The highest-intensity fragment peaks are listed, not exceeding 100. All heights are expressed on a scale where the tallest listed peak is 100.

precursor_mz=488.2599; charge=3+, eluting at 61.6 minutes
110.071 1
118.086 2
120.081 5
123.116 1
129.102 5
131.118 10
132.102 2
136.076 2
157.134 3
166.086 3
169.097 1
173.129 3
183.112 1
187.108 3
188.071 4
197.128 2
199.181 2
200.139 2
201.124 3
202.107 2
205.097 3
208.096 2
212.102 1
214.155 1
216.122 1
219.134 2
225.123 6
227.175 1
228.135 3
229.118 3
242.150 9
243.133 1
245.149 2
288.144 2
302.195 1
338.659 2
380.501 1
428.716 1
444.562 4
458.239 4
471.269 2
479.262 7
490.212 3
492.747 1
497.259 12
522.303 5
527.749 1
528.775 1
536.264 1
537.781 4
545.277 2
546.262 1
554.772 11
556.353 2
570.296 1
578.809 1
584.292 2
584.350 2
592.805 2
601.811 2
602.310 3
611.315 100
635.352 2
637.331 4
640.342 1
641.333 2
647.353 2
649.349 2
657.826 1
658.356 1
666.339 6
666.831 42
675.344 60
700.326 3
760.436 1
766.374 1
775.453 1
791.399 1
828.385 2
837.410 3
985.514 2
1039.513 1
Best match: LQIDRAEDRSIF [confident, 99%]
Chemical formula: C63H103N19O21
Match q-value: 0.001
Protein: Carbamoyl-phosphate synthase [ammonia], mitochondrial (CPS1, P31327)
Location: 1081-1092
Taxon: Homo sapiens
Neutral mass: 1461.758 Da
Residues whose order the peaks leave open: R9-S10
Fragment matches: 611.315 is y10^2, 675.344 is y11^2, 666.831 is y11-17^2, 497.259 is y8^2, 554.772 is y9^2, 242.150 is b2, 666.339 is y11-18^2, 225.123 is b2-17, 120.081 is imm. F, 522.303 is y4, 637.331 is y5, 173.129 is internal SI-28, 201.124 is internal SI, 166.086 is y1, 602.310 is y10-18^2, 229.118 is internal ID, 837.410 is y7, 584.292 is b10-17^2, 592.805 is b10^2, 649.349 is b11^2, 183.112 is internal SI-18, 640.342 is b11-18^2, 766.374 is y6, 546.262 is y9-17^2, 214.155 is a2

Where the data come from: Derived from Homo sapiens. Recorded for this sample: extract: HLA-I bound peptides (immunoprecipitation). Prep note: protease digestion skipped. MS2 spectra: HCD, acquired on Orbitrap Fusion Lumos.